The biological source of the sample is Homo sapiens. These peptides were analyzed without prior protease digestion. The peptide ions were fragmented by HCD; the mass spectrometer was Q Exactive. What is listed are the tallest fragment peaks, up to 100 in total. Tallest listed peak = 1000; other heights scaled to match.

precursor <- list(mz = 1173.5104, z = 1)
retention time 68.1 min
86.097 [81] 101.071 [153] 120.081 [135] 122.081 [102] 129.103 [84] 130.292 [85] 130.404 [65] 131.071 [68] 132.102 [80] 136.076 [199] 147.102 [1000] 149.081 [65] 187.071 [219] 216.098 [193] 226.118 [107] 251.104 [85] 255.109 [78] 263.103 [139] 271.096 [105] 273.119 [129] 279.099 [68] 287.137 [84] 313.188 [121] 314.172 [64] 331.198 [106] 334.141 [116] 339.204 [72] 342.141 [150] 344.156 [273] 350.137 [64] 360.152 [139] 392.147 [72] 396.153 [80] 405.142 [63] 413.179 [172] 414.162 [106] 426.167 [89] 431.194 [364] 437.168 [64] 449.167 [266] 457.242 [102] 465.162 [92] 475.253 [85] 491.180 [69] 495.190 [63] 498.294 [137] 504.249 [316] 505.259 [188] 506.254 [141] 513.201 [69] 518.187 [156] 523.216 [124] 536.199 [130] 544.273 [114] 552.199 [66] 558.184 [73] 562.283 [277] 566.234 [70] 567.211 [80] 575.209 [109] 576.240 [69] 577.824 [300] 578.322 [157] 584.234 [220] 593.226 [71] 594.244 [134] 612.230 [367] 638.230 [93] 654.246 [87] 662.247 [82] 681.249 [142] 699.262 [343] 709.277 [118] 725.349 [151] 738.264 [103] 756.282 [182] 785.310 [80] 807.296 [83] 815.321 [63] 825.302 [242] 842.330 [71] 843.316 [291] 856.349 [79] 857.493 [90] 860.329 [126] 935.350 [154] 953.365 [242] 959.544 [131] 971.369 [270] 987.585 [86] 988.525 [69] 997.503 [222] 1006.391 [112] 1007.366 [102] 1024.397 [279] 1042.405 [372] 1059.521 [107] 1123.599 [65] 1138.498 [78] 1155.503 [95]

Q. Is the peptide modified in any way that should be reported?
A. No modification to report.

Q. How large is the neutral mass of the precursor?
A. By the relation M = (m/z − 1.00728) × 1, M is 1172.503 Da.

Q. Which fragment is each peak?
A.
86.10 imm. L/I
101.07 imm. Q
120.08 imm. F
132.10 y1
136.08 imm. Y
187.07 b2
255.11 int. GSQ-H2O
273.12 int. GSQ
287.14 int. SQA
313.19 y3-H2O
331.20 y3
334.14 b3
344.16 int. GSQA
360.15 int. SGSQ
392.15 int. EFD
426.17 int. FDY
449.17 b4
457.24 y5-H2O
475.25 y5
513.20 int. FDYS
544.27 y6-H2O
562.28 y6
584.23 a5
612.23 b5
681.25 b6-H2O
699.26 b6
725.35 y7
738.26 b7-H2O
756.28 b7
815.32 a8
825.30 b8-H2O
843.32 b8
953.37 b9-H2O
971.37 b9
1024.40 b10-H2O
1042.41 b10
1155.50 prec-H2O

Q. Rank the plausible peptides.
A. GEFDYSGSQAI 99%